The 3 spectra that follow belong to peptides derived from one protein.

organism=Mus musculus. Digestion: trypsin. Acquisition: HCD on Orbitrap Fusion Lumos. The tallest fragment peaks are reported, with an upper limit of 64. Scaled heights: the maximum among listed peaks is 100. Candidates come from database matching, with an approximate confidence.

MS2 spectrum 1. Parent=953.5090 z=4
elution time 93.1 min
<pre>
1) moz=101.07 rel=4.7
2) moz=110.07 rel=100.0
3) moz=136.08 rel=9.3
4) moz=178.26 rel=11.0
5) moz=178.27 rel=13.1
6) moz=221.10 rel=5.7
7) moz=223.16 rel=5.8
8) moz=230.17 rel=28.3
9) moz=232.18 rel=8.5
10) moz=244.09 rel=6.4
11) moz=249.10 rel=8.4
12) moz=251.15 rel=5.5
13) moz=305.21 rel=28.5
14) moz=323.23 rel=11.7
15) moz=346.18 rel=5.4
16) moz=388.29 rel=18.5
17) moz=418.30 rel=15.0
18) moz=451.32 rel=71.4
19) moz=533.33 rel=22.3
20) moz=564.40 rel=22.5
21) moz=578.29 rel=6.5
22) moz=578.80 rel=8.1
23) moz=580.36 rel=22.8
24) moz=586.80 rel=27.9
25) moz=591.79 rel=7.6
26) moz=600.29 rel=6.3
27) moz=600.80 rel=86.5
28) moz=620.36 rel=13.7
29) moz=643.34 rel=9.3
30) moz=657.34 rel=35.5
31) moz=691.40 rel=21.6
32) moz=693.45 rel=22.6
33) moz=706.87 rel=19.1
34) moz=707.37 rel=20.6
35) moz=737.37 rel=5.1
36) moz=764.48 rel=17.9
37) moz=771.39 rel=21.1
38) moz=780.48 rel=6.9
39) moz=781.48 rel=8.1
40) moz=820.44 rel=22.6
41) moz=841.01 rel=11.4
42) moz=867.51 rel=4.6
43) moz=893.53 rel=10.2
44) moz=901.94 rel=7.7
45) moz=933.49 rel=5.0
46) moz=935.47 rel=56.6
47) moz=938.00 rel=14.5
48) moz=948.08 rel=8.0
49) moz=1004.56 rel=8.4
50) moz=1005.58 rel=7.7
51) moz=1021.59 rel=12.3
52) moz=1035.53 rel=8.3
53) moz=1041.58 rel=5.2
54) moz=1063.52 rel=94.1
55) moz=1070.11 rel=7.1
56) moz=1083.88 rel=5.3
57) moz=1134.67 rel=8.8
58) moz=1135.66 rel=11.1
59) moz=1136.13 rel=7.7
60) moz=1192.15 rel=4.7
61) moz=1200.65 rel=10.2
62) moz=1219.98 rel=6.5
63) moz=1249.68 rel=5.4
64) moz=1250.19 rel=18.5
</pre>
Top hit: [+304.2071]-LDSAEDQHLVEMEDTLNK[+304.2071]LQEAEIK[+304.2071]
Match confidence: good, 90%
Alternatives: nothing close
Fragment ions: y1 451.32; y2 564.40; y3 693.45; y4 764.48; y5 893.53; y6 1021.59; y7 1134.67; y9^2+ 841.01; y11^2+ 948.08; y13^2+ 1070.11; y16^2+ 1249.68; b1 418.30; b2 533.33; b3 620.36; b4 691.40; b5 820.44; b6 935.47; b7 1063.52; b8^2+ 600.80; b9^2+ 657.34; b10^2+ 706.87; b11^2+ 771.39; y6-NH3 1004.56; b8-H2O^2+ 591.79; a7 1035.53; int. HL-CO 223.16; int. DQ 244.09; int. HL 251.15; imm(Q) 101.07; imm(H) 110.07; cleaved tag 305.21; b10^2+ isotope 707.37

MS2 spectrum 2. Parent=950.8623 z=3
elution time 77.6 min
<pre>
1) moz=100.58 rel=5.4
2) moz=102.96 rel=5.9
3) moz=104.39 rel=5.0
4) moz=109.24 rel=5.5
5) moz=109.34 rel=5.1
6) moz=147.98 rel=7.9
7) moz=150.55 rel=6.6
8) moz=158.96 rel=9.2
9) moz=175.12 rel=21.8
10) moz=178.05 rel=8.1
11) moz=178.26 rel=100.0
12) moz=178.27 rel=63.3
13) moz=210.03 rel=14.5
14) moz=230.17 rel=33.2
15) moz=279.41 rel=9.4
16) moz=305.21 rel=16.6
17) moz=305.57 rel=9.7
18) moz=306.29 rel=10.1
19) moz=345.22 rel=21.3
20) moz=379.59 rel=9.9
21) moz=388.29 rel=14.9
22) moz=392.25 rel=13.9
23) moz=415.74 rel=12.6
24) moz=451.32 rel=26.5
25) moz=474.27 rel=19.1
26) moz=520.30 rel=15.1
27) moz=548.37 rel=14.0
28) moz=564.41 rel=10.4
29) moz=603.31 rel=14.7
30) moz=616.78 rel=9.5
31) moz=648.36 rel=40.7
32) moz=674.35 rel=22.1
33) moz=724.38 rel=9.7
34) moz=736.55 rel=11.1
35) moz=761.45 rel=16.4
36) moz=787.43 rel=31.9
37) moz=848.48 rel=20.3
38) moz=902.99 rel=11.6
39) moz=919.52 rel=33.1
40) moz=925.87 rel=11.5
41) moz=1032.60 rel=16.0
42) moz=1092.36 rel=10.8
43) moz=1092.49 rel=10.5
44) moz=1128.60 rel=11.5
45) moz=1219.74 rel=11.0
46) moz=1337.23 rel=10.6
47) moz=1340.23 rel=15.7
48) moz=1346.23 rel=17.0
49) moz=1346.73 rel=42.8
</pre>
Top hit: [+304.2071]-SQQLSALQEENVK[+304.2071]LAEELGR
Match confidence: good, 90%
Alternatives: nothing close
Fragment ions: y1 175.12; y3 345.22; y4 474.27; y5 603.31; y6 674.35; y7 787.43; y8 1219.74; b1 392.25; b2 520.30; b3 648.36; b4 761.45; b5 848.48; b6 919.52; b7 1032.60; cleaved tag 305.21

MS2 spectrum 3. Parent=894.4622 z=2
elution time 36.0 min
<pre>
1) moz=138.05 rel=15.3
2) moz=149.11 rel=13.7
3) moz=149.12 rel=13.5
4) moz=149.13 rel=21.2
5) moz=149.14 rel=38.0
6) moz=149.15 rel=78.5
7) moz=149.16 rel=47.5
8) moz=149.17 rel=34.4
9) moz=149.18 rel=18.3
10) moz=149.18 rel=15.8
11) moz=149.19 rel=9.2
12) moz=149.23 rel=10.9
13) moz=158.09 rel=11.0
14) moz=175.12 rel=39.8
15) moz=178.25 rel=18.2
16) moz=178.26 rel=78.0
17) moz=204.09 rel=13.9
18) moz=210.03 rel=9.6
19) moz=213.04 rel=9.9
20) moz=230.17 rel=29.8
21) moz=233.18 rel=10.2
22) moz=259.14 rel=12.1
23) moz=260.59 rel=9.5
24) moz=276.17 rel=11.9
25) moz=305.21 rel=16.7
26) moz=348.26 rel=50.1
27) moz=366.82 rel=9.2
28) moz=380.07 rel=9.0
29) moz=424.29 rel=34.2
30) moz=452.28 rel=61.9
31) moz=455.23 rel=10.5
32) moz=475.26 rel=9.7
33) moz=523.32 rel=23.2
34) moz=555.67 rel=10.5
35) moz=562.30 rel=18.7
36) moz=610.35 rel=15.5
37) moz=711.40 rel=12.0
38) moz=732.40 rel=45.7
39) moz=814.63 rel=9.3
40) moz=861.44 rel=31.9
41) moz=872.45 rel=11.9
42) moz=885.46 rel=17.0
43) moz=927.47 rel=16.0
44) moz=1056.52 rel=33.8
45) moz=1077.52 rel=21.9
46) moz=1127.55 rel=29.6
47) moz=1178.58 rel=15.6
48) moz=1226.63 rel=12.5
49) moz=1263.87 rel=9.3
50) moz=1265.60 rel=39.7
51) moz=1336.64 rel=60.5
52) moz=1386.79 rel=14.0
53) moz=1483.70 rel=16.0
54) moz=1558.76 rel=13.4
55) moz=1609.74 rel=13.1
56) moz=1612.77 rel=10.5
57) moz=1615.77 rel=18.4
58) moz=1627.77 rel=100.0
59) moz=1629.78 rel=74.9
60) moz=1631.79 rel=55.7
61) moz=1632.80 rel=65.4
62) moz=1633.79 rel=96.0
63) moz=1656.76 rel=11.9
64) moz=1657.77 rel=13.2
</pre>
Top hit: [+304.2071]-FASTSEEAVSAQTR
Match confidence: firm, 99%
Alternatives: nothing close
Fragment ions: y1 175.12; y2 276.17; y4 475.26; y5 562.30; y7 732.40; y8 861.44; y10 1077.52; y11 1178.58; y12 1265.60; y13 1336.64; b1 452.28; b2 523.32; b3 610.35; b4 711.40; b6 927.47; b7 1056.52; b8 1127.55; b9 1226.63; y1-NH3 158.09; y2-NH3 259.14; a1 424.29; parent-H2O^2+ 885.46; cleaved tag 305.21

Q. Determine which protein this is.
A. CAP-Gly domain-containing linker protein 1 (Clip1, Q922J3).

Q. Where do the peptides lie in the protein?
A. LDSAEDQHLVEMEDTLNKLQEAEIK (670-694), FASTSEEAVSAQTR (813-826), SQQLSALQEENVKLAEELGR (1122-1141).

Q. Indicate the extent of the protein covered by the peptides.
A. 59 of 1391 residues (4%).